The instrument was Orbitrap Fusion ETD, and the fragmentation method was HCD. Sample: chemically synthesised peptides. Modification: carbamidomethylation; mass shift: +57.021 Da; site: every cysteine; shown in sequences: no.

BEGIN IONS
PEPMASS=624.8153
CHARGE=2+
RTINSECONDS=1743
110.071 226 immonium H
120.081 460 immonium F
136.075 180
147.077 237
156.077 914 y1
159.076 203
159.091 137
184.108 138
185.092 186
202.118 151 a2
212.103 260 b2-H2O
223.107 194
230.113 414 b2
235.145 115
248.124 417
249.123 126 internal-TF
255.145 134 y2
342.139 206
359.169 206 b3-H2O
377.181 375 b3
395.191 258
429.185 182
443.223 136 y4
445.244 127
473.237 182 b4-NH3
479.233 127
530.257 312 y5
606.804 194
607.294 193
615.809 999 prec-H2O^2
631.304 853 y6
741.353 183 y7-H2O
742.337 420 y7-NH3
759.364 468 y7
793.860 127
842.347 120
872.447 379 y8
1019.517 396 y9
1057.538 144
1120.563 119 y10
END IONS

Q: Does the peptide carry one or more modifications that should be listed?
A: No reportable modification.

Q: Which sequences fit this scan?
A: QTFLQTSTSVH 0.99